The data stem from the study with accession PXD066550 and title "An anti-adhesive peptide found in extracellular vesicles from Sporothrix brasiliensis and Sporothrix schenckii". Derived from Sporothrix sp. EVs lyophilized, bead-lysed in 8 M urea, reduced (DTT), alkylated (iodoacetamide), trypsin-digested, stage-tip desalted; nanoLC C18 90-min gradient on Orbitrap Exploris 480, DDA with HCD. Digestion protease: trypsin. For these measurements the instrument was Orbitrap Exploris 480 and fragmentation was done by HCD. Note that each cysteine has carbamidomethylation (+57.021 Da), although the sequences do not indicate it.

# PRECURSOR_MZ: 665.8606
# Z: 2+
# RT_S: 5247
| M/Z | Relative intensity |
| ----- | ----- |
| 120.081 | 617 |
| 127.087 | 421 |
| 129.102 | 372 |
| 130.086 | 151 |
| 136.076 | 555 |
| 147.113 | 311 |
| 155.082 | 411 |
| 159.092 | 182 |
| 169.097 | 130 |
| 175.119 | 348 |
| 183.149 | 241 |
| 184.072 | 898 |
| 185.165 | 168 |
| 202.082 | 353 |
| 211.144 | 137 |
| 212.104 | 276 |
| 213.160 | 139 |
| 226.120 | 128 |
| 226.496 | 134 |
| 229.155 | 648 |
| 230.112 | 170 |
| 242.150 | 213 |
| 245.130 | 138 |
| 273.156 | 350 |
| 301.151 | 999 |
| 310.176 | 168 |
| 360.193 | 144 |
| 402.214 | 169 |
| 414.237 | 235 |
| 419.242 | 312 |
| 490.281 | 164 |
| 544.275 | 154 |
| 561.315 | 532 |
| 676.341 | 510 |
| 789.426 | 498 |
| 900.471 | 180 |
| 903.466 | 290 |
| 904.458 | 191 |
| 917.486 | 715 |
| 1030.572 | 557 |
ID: (+43.01)-SAVIQIDAAPFR
Certainty: 0.90
Alternatives: none close
Modifications: carbamylation on the N-terminus | Calculated mass: 1329.7041 Da | Matched intensity: 60% | Backbone bonds with an ion: 9 of 11 | Precursor neutral mass: 1329.707 Da
Ion assignments:
301.151,b3+
184.072,b2-H2O+
917.486,y8+
120.081,immonium F
1030.572,y9+
561.315,y5+
676.341,y6+
789.426,y7+
202.082,b2+
273.156,a3+
175.119,y1+
419.242,y3+
414.237,b4+
242.150,internal IQ
402.214,y3-NH3+
185.165,internal VI-CO
490.281,y4+
213.160,internal VI
245.130,internal PF
169.097,internal AP